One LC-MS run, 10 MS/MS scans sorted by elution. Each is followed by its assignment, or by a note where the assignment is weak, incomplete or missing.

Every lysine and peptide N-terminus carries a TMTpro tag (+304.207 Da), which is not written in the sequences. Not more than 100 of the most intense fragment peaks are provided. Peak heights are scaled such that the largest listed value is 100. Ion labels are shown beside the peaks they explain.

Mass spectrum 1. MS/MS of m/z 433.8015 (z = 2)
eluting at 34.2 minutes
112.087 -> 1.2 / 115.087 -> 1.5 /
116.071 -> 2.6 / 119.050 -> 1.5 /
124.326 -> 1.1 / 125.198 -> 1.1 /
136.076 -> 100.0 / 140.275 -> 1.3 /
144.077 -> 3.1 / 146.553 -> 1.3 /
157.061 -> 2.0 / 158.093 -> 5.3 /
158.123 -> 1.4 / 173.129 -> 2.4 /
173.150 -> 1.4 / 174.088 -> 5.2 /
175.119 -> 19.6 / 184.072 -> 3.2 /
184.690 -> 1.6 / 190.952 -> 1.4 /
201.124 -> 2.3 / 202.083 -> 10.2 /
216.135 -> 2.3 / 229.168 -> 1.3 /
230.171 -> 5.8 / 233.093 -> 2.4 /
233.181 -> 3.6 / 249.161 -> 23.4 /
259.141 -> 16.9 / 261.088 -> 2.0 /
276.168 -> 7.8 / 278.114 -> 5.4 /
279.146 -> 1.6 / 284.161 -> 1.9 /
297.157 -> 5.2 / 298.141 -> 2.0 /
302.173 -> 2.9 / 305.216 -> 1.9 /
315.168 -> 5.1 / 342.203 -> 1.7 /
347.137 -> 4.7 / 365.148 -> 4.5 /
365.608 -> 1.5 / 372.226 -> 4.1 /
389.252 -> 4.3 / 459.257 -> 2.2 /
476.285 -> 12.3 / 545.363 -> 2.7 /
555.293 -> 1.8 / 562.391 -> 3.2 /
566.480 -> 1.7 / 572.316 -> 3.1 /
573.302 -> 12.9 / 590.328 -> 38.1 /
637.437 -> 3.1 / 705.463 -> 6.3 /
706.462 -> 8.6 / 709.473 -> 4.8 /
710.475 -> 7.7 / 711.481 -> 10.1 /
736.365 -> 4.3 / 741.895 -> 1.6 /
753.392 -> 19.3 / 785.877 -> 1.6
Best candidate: none found

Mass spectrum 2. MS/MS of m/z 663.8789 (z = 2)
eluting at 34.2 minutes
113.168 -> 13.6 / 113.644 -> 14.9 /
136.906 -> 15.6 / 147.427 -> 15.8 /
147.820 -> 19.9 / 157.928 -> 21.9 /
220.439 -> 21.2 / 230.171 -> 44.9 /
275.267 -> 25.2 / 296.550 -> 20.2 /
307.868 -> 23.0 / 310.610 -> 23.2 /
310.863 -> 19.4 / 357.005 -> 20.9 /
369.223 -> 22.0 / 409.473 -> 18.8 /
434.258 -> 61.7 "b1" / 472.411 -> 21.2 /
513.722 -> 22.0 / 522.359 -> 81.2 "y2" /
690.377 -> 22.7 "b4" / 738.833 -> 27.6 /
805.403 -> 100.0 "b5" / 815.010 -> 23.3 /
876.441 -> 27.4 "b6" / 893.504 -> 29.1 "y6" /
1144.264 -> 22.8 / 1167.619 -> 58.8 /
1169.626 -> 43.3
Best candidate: EGQADAK
Match confidence: 0.40
Close rivals: other - 0.60

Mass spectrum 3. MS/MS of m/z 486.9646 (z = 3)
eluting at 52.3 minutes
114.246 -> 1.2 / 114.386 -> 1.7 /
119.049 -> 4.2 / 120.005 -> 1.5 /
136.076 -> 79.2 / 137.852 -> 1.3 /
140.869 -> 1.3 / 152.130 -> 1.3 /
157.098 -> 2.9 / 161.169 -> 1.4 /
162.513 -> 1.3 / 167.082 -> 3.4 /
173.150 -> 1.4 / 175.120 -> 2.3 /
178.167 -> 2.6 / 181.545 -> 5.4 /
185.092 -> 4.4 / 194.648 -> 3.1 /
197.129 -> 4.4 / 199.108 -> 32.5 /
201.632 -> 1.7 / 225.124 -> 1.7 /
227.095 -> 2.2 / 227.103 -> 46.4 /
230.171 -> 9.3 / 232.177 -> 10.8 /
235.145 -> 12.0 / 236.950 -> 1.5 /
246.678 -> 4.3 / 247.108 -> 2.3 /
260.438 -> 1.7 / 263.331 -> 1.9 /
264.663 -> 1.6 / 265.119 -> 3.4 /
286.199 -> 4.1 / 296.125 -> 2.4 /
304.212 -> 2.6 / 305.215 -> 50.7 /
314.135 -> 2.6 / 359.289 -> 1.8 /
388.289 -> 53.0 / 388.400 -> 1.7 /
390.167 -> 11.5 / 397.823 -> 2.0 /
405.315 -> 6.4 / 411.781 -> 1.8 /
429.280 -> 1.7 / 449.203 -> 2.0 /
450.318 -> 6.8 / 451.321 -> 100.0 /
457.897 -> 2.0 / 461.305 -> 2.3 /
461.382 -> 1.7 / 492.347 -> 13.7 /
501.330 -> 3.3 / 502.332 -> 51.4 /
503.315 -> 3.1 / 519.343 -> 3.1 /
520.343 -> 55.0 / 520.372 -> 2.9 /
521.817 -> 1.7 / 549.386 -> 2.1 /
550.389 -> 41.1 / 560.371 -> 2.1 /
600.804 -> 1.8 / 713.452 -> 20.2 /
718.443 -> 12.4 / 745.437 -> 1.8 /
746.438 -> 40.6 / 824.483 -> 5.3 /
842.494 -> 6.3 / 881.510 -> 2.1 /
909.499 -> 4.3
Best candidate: no peptide assigned

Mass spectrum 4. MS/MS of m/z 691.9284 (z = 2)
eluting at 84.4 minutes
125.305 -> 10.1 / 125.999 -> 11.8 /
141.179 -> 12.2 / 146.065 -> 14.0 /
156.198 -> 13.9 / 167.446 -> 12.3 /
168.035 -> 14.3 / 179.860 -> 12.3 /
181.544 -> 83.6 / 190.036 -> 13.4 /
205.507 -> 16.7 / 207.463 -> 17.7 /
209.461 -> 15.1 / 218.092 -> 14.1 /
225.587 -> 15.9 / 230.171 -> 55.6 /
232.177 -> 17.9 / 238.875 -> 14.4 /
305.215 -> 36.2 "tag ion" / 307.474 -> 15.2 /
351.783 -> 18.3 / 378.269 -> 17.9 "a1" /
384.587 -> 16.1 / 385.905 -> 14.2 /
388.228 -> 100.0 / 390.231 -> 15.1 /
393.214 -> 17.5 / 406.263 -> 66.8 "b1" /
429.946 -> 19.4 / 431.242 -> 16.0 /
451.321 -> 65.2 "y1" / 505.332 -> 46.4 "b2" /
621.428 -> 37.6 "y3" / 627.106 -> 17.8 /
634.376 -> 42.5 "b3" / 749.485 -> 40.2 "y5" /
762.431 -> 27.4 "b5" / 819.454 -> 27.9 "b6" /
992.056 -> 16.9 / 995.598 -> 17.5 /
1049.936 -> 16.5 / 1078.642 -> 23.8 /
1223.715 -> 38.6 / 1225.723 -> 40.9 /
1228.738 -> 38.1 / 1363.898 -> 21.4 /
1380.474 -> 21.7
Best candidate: TVEGAGLK
Match confidence: 0.75
Close rivals: other - 0.25

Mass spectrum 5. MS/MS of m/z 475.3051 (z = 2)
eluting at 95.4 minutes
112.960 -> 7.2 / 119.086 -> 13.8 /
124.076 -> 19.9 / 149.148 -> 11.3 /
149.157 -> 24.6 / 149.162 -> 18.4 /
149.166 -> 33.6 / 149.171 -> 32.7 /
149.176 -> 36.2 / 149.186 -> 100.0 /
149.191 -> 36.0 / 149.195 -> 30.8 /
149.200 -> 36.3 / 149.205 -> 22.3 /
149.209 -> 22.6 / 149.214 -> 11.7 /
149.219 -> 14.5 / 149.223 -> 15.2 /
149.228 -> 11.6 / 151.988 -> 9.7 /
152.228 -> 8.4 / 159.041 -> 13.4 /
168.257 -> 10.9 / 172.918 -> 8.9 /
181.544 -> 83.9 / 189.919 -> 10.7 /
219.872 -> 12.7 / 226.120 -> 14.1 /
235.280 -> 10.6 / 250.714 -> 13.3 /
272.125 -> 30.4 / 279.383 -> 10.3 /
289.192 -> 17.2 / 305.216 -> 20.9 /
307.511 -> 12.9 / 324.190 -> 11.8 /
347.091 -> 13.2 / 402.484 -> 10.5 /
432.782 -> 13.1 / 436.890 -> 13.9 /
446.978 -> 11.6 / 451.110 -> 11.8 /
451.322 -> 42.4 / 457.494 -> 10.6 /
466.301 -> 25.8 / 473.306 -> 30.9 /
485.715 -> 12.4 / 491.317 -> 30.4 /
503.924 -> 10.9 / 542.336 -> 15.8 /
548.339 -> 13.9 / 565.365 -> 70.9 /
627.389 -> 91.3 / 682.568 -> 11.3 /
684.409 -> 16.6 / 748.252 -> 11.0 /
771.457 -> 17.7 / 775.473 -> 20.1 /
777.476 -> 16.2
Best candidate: none found

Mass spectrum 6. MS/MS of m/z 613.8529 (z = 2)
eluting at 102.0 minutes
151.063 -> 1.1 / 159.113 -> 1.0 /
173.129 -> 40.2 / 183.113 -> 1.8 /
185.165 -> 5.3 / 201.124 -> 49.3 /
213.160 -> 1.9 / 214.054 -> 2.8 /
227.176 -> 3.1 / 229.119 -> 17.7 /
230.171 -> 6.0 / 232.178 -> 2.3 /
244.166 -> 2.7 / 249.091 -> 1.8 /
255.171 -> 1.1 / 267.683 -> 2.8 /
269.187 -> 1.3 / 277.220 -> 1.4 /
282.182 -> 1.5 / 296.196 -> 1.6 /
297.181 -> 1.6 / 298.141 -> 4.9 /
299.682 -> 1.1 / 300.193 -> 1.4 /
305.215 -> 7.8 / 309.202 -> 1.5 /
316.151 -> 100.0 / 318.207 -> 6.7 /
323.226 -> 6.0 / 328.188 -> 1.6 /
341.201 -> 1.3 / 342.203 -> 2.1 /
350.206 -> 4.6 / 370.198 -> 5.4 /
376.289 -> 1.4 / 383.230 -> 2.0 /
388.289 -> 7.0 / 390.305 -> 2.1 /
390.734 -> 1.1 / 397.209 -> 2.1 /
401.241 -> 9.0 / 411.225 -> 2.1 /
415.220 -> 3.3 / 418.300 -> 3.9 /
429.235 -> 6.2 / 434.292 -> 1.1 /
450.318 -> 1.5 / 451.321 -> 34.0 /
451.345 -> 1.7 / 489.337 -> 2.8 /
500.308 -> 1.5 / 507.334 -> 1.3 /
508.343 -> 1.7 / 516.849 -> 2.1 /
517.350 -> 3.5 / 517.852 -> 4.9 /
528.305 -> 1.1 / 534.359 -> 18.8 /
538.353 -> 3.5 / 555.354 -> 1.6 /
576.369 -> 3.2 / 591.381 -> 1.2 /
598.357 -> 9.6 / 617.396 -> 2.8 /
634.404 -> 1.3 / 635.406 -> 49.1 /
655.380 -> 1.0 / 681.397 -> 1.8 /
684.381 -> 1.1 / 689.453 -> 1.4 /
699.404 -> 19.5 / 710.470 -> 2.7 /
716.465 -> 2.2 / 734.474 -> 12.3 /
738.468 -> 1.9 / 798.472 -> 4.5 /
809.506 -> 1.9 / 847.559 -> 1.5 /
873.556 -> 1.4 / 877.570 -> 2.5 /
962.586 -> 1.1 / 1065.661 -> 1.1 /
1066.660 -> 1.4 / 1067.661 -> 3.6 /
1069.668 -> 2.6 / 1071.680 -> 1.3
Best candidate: unassigned

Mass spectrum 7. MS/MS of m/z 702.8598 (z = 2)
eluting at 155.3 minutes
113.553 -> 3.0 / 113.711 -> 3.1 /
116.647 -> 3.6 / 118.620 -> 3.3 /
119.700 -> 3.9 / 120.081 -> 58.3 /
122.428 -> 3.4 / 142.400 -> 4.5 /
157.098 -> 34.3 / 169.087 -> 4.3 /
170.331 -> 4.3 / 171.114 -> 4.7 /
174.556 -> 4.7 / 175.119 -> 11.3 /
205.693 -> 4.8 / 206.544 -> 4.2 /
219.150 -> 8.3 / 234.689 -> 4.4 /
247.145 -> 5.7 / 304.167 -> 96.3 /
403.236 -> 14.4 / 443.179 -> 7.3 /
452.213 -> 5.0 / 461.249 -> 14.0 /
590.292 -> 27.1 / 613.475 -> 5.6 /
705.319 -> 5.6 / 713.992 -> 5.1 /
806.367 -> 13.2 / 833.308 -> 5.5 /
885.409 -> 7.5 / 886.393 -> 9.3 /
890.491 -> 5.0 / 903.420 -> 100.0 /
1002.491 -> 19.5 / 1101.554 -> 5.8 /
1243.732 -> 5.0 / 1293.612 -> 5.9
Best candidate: unknown

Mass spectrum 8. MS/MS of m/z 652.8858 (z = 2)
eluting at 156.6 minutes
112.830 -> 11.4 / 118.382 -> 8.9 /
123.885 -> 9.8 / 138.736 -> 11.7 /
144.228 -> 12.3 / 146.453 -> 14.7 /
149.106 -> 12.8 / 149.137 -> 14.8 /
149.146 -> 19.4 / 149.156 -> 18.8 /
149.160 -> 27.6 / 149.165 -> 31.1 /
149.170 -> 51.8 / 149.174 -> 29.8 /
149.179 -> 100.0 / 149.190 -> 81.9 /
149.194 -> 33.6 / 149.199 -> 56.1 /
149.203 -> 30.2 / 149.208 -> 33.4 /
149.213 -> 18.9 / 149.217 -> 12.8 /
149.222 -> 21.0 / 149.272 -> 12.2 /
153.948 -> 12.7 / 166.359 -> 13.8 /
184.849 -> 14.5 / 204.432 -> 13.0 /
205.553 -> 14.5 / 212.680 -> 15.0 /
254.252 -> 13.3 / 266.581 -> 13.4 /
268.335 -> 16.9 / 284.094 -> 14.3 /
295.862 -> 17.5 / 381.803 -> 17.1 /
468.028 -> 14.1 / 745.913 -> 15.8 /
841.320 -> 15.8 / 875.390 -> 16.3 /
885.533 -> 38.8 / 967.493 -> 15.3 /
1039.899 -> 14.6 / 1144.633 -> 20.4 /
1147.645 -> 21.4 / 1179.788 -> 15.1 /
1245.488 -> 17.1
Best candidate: no reliable match

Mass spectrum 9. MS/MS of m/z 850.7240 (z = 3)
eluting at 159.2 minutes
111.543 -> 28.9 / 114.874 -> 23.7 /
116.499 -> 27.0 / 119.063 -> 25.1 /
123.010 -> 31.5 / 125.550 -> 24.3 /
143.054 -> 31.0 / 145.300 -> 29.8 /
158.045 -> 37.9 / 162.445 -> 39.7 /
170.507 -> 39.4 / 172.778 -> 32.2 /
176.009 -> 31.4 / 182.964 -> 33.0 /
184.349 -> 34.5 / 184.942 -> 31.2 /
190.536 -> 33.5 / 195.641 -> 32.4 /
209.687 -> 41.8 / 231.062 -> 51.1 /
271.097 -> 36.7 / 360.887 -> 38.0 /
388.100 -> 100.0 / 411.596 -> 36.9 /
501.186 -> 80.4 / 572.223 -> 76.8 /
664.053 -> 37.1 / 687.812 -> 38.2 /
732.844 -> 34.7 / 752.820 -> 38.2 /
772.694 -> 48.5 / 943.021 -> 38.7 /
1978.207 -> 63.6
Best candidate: no peptide assigned

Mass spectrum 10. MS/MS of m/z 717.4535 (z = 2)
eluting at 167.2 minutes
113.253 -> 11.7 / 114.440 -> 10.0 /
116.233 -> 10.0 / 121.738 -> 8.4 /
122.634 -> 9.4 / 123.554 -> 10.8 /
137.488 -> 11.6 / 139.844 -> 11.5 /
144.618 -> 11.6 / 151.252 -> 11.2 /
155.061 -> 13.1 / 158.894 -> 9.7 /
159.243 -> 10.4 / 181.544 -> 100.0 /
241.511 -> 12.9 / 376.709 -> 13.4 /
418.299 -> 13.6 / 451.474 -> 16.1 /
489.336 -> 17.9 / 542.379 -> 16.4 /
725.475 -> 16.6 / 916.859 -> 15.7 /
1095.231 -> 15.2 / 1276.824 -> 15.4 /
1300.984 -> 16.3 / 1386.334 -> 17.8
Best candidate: no reliable match

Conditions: Sampled organism(s): Mus musculus. The study asks whether chronic fluoxetine treatment in young adulthood changes the synaptic proteome of the cerebral cortex in the Ts65Dn Down syndrome mouse model compared with euploid littermates. Male trisomic and euploid mice received fluoxetine or water from 28 to 88 days of age (4 per group), and synaptic fractions were compared by multiplexed quantitative proteomics. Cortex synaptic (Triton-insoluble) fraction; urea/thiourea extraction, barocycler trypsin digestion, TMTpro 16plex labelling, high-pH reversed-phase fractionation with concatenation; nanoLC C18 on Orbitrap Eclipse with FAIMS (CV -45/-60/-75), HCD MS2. Protease: trypsin.